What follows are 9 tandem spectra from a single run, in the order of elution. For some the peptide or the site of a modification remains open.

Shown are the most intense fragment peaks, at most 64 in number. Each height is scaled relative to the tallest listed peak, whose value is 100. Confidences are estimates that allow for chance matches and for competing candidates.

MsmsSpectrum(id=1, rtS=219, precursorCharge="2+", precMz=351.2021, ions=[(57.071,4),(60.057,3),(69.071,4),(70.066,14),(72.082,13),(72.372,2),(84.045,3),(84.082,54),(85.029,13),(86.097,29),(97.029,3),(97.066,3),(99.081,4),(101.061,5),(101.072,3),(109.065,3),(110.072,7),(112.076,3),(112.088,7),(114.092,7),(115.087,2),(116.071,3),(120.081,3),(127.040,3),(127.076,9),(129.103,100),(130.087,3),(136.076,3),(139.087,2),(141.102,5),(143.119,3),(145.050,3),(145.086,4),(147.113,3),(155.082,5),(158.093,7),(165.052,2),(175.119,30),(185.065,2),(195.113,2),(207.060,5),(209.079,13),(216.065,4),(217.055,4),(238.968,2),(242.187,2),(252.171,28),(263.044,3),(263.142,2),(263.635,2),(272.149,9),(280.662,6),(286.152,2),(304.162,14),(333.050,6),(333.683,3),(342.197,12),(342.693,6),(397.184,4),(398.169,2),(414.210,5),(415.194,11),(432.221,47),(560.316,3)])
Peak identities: nothing assigned
Proposed peptide: unknown

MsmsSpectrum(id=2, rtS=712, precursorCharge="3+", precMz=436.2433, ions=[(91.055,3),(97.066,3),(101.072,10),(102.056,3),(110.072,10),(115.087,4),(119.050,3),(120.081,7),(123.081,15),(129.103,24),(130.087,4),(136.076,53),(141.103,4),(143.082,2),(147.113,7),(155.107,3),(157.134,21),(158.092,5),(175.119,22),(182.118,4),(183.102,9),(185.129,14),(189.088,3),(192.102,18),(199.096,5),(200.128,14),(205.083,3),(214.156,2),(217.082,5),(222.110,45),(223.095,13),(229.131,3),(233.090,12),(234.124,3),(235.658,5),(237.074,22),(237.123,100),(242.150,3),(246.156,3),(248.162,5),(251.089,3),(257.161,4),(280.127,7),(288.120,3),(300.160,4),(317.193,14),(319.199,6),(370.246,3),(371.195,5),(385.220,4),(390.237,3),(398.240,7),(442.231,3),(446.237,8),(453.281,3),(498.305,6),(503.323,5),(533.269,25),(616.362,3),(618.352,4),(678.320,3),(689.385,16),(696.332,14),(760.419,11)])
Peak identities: nothing assigned
Proposed peptide: unknown

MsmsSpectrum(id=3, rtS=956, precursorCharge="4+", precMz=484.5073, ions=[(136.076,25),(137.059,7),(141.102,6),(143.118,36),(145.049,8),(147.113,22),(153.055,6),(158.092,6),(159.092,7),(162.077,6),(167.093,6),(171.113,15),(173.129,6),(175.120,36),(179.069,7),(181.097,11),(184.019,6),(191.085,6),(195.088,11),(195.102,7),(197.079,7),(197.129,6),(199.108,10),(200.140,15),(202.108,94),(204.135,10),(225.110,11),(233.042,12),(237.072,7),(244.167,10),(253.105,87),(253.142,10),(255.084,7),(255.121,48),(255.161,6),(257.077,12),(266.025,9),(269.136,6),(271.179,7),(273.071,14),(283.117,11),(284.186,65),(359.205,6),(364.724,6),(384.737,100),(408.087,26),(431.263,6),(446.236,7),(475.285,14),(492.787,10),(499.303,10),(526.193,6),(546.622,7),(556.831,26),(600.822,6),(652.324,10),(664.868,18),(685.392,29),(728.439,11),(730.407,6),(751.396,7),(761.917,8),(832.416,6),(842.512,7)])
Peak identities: nothing assigned
Proposed peptide: no reliable match

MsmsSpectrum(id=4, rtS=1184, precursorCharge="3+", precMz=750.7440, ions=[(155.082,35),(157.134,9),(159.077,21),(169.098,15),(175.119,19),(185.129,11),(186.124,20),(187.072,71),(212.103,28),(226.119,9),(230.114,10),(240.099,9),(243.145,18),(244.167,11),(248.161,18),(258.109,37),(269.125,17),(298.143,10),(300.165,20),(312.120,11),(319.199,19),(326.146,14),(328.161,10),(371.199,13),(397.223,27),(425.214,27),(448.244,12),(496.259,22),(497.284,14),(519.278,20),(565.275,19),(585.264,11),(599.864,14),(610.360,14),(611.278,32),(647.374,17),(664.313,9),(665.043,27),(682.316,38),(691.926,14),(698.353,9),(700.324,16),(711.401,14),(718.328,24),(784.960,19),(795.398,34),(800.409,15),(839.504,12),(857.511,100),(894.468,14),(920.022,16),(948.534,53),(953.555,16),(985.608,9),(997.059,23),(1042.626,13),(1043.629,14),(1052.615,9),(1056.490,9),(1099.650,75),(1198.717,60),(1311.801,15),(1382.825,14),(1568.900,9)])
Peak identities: nothing assigned
Proposed peptide: unknown

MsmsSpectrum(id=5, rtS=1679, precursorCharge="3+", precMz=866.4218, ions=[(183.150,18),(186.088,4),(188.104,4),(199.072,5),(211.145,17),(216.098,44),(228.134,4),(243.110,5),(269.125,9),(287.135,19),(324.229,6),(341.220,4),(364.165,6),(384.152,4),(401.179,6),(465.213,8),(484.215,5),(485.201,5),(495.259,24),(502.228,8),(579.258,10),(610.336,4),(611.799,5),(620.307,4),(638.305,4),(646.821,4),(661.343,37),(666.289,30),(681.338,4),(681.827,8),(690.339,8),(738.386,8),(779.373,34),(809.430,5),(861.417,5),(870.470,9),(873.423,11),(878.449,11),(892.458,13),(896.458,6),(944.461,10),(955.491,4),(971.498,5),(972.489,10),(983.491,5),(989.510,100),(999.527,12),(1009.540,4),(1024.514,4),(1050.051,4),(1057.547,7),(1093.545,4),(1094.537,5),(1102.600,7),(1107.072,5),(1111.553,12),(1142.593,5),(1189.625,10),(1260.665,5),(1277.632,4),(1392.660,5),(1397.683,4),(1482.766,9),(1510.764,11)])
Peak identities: nothing assigned
Proposed peptide: unassigned

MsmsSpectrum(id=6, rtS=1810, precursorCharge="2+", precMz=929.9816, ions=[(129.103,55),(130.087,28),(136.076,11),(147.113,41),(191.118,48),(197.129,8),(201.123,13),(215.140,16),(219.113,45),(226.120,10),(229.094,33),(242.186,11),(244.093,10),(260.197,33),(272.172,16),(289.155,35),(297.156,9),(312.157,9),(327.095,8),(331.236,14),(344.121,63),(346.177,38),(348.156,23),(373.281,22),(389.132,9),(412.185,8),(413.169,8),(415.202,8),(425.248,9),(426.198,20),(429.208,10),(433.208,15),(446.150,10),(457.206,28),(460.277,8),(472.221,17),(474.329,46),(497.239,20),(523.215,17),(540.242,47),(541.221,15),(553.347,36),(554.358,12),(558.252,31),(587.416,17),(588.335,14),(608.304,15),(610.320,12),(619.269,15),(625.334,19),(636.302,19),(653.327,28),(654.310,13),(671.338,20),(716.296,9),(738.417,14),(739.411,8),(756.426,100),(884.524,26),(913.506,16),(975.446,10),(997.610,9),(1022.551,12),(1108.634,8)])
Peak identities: nothing assigned
Proposed peptide: unassigned

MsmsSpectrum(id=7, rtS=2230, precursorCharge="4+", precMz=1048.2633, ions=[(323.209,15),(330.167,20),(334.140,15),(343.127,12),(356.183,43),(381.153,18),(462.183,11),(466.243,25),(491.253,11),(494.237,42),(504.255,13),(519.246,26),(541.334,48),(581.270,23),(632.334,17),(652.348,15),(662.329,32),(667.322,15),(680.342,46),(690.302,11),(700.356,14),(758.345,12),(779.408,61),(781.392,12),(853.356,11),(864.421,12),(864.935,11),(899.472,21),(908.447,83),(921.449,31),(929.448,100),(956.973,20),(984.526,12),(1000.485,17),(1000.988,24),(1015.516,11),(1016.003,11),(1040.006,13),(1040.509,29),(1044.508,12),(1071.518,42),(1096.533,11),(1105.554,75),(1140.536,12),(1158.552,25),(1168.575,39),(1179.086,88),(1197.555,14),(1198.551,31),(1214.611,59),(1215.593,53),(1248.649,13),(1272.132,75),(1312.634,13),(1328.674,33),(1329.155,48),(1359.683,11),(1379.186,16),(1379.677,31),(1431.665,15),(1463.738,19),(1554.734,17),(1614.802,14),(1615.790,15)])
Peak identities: nothing assigned
Proposed peptide: not identified

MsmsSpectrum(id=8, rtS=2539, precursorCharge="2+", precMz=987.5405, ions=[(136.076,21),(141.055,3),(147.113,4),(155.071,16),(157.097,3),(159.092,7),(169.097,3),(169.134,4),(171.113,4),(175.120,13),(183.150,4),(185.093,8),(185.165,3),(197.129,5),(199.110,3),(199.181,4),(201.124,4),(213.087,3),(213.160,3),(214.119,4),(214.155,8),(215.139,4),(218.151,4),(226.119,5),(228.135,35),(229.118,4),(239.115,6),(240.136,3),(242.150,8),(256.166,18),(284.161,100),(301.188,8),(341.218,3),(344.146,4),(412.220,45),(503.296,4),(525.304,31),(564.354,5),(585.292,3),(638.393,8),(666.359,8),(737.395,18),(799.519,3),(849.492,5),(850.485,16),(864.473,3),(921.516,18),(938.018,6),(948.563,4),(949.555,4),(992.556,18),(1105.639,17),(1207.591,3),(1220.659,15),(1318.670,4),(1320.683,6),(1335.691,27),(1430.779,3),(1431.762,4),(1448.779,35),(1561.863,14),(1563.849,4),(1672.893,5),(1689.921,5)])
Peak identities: nothing assigned
Proposed peptide: no peptide assigned

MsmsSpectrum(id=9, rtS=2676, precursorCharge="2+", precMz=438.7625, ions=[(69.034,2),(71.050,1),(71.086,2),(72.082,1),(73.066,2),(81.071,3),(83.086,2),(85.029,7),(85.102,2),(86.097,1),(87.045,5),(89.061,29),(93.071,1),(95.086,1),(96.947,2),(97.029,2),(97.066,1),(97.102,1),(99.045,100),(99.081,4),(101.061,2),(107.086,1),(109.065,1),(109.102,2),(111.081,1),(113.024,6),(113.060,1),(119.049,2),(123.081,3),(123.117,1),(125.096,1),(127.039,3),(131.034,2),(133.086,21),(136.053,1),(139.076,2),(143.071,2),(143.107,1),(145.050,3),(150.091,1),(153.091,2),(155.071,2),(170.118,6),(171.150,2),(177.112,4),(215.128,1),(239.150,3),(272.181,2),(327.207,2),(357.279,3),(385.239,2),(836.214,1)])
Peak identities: nothing assigned
Proposed peptide: unknown

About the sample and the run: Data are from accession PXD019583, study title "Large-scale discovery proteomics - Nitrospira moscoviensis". The sample analysed here came from Nitrospira moscoviensis. Recorded for this sample: strain: M-1; genome: NZ_CP011801.1; material: cells; medium: NOB mineral salts medium with nitrite; setting: membrane bioreactor, steady state; extract: membrane protein fraction (DDM solubilised). The sample was digested using trypsin. Recorded on Q Exactive.